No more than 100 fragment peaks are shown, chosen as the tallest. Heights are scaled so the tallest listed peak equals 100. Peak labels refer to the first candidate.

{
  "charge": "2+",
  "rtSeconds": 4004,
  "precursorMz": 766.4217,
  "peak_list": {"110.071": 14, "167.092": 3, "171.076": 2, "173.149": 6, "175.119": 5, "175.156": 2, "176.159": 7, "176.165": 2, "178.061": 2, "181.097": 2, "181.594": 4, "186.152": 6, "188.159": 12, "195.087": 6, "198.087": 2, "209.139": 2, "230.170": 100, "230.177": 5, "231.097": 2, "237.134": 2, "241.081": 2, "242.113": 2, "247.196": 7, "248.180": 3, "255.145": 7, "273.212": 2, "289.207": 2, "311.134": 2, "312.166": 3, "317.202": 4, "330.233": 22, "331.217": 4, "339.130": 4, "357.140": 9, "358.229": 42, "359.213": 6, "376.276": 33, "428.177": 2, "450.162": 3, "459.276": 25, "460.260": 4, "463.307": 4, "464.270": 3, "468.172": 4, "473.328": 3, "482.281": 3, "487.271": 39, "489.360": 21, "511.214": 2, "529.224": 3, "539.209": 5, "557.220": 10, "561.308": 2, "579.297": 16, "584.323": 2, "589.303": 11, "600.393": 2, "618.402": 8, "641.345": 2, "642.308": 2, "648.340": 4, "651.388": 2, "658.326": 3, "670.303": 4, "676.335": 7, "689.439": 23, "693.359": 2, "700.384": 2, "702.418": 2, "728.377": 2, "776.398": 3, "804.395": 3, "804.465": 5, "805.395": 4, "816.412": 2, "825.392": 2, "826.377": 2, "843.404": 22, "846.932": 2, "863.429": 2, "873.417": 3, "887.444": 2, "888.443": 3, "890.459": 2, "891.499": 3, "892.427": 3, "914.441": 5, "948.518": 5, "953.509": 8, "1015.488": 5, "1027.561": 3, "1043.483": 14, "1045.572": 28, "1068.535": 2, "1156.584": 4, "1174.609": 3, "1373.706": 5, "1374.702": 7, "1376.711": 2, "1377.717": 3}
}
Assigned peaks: y1 376.276 | y2 489.360 | y3 618.402 | y4 689.439 | y5 804.465 | y6 891.499 | y7 948.518 | y8 1045.572 | y9 1174.609 | b1 358.229 | b2 487.271 | b3 584.323 | b4 641.345 | b5 728.377 | b6 843.404 | b7 914.441 | b8 1043.483 | y3-H2O 600.393 | y8-H2O 1027.561 | y9-NH3^2 579.297 | b6-H2O 825.392 | b6-NH3 826.377 | a1 330.233 | a2 459.276 | a5 700.384 | a8 1015.488 | internal PGS 242.113 | internal PGSD 357.140 | internal PGSDA 428.177 | internal PGSDAE 557.220 | whole tag 230.170
Putative IDs:
1) [TMT6plex]-QEPGSDAEIK[TMT6plex] (confidence 99%)
Mods: a TMT 6/10/11-plex tag on the N-terminus and a TMT 6/10/11-plex tag on K10 | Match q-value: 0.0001 | Source protein: Phospholipid hydroperoxide glutathione peroxidase (GPX4, P36968) | Species: Sus scrofa
Likely interfering peptide: [TMT6plex]-ETESQSM[Oxidation]EEEK[TMT6plex]AEGHV, 3+, precursor 765.37. Ions: y2 255.145 | y3 312.166 | b2 460.260 | b3 589.303 | b4 676.335 | b5 804.395

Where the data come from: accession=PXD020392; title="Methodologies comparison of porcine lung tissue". Taxon: Sus scrofa domesticus. Sample conditions: material: lung tissue; tmt mix: control and hydrogen sulfide inhalation lung samples; fraction: fraction 4. Protein cleavage by trypsin. The instrument in this experiment was Orbitrap Fusion Lumos; ions were fragmented by HCD.